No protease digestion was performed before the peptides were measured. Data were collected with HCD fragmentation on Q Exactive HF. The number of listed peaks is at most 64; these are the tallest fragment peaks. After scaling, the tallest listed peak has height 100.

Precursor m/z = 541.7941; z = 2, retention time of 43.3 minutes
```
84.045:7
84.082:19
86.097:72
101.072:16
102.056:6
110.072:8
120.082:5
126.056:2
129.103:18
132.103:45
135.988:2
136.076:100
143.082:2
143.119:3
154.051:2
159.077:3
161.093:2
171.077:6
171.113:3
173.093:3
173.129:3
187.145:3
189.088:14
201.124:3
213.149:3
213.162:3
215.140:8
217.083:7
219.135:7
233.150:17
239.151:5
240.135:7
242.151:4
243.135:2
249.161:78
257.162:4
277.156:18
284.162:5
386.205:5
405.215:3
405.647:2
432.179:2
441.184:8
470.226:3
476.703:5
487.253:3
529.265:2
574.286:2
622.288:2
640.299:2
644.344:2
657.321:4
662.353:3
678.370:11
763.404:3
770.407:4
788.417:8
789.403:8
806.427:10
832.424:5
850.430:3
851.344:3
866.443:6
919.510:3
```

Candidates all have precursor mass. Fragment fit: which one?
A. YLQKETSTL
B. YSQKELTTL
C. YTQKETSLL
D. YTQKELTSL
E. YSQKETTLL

Choose A, YLQKETSTL. Matched b and y ions: 10 for A, 4 for B, 2 for C, 4 for D and 2 for E.

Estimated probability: 0.99
Identified fragments:
immonium E-H2O	84.045
immonium K-NH3	84.082
immonium L/I	86.097
immonium Q	101.072
immonium E	102.056
y1	132.103
immonium Y	136.076
int. TS-CO	161.093
int. TS-H2O	171.077
int. TS	189.088
y2-H2O	215.140
y2	233.150
int. LQ	242.151
a2	249.161
int. QK	257.162
b2	277.156
int. QKE	386.205
b3	405.215
int. QKET	487.253
b5-H2O	644.344
b5	662.353
y6	678.370
b6	763.404
y7-H2O	788.417
y7-NH3	789.403
y7	806.427
b7-H2O	832.424
b7	850.430
y8	919.510